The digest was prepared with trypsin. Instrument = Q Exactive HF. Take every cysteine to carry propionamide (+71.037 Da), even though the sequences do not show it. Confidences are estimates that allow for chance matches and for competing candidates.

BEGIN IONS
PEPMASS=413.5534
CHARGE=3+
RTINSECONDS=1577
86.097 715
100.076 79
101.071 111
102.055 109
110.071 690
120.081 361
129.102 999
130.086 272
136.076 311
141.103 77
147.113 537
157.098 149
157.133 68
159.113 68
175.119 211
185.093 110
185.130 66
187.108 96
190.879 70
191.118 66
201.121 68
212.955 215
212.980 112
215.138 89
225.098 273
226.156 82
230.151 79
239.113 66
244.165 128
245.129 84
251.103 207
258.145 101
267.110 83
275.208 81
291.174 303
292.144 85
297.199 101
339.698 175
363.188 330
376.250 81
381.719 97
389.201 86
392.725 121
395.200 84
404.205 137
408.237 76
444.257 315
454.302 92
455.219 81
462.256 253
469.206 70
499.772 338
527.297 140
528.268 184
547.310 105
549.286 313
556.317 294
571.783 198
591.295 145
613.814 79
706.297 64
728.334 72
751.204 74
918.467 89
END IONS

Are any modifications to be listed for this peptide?
Yes, it bears oxidation on M5.

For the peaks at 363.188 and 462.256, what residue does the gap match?
The difference is 99.068, which corresponds to valine (V), residue mass 99.068.

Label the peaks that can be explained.
129.102	y1-H2O
147.113	y1
120.081	immonium F
363.188	y3
444.257	b4
549.286	y5
130.086	y1-NH3
462.256	y4
591.295	b5
527.297	b5-CH4SO
102.055	immonium E
258.145	y2-H2O
389.201	b7++
226.156	b2

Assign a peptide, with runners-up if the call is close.
KPFAM(ox)VSVSEK
Confidence in the match: 0.99

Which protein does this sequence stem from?
N-fatty-acyl-amino acid synthase/hydrolase PM20D1 (PM20D1, Q2T9M7), residues 233 to 243.

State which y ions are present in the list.
y1, y3, y4 and y5.

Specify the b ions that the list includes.
b2, b4, b5 and b7.